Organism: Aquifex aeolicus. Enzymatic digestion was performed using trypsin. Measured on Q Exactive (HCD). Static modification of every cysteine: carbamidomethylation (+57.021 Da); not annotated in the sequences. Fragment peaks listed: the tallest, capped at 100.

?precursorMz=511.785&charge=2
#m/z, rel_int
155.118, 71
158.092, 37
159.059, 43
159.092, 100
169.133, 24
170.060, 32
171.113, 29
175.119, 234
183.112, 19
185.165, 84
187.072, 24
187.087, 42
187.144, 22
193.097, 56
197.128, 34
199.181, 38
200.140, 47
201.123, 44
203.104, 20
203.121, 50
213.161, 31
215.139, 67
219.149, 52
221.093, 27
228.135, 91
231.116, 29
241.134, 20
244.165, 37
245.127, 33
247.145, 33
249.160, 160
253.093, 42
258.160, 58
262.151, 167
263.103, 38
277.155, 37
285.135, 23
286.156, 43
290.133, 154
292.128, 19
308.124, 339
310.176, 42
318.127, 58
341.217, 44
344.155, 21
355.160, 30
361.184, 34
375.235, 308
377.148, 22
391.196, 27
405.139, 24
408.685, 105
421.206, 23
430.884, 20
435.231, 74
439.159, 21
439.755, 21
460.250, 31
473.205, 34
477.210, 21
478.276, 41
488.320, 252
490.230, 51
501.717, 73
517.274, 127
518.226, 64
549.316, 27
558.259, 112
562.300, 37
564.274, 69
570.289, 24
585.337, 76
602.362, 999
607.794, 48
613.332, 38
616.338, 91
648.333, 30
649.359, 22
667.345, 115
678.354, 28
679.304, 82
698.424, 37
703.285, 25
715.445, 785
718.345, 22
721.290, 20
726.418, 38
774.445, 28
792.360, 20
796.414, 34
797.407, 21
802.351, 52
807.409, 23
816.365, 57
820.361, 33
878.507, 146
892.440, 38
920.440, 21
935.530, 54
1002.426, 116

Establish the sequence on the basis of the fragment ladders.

Precursor m/z 511.785, charge 2+, neutral mass 1021.555 Da.

y series, C-terminal residue first, counted from water plus a proton (19.018):
y1 175.119: +156.101 = R
y2 262.151: +87.032 = S
y3 375.235: +113.084 = L/I
y4 488.320: +113.085 = L/I
y5 602.362: +114.042 = N
y6 715.445: +113.083 = L/I
y7 878.507: +163.062 = Y
y8 935.530: +57.023 = G
What is left from the last y ion to MH+: 87.03 = S

b series from the N-terminal end, starting value H+ (1.007):
b 308.124: +307.117 = possibly C(+57.02) + F (order not shown)
b 421.206: +113.082 = L/I
b 648.333: +227.127 = possibly A + R, or L/I + N, or Q + V (order not shown)
From the last b ion to the whole peptide (MH+, less water): 356.22 = a gap, not read here

The peptide that matches is SGYLNLISR, with a calculated mass of 1021.556 Da. The steps do not tell L from I, so the letters chosen there are not shown by the ladders.

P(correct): 99%
Marked peaks:
602.362,y5+
715.445,y6+
308.124,b3+
375.235,y3+
488.320,y4+
175.119,y1+
262.151,y2+
249.160,int. YL-CO
878.507,y7+
228.135,int. LN
585.337,y5-NH3+
518.226,b5-NH3+
193.097,int. GY-CO
935.530,y8+
200.140,int. LN-CO
201.123,int. IS
341.217,int. LNL
698.424,y6-NH3+
158.092,y1-NH3+
277.155,int. YL
245.127,y2-NH3+
648.333,b6+
391.196,int. YLN
221.093,int. GY
421.206,b4+
439.755,y7++
183.112,int. IS-H2O
Probable co-eluting peptide: FHEGYSVVVGVGER/3 at m/z 512.26, with b2+ 285.135, y3+ 361.184, y4+ 460.250, y5+ 517.274, y6+ 616.338, b6+ 721.290, b7+ 820.361